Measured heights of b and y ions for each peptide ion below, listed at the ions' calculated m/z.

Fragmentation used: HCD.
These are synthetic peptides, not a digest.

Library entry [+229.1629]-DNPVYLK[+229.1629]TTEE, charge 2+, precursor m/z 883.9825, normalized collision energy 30
'345.197','100' b1
'459.240','93' b2
'556.293','22' b3
'644.887','46' b7++
'654.866','2' y9++
'655.361','41' b4
'695.411','28' b8++
'745.935','21' b9++
'810.456','49' b10++
'818.425','39' b5
'836.456','32' y5
'931.509','23' b6
'949.540','24' y6
'1112.604','25' y7
'1211.672','5' y8
'1308.725','28' y9
'1422.768','11' y10

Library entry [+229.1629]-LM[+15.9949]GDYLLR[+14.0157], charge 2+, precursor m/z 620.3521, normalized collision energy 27
'189.135','65' y1
'343.254','25' b1
'490.290','5' b2
'547.311','34' b3
'578.366','100' y4
'662.338','76' b4
'750.414','8' y6
'825.401','11' b5
'897.450','11' y7
'938.485','23' b6
'1051.570','39' b7

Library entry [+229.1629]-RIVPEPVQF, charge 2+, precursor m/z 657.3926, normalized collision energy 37
'166.086','11' y1
'294.145','8' y2
'348.242','7' b4++
'386.271','10' b1
'412.763','36' b5++
'461.290','100' b6++
'490.266','3' y4
'499.355','6' b2
'510.824','22' b7++
'574.853','14' b8++
'598.424','17' b3
'695.477','2' b4
'716.361','1' y6
'824.519','51' b5
'921.572','6' b6
'1020.640','20' b7

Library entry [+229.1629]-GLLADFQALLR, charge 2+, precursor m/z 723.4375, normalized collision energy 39
'175.119','56' y1
'287.192','27' b1
'288.203','9' y2
'400.276','38' b2
'401.287','8' y3
'513.360','24' b3
'584.397','18' b4
'699.424','100' b5
'747.451','82' y6
'846.492','18' b6
'862.478','9' y7
'933.515','19' y8
'974.551','25' b7
'1045.588','22' b8
'1046.599','27' y9
'1158.672','13' b9
'1159.683','12' y10
'1271.756','11' b10

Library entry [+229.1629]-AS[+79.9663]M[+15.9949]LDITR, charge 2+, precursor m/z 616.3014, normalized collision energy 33
'175.119','53' y1
'276.167','11' y2
'301.207','17' b1
'389.251','100' y3
'468.206','8' b2
'504.278','10' y4
'764.397','6' y6
'843.352','7' b5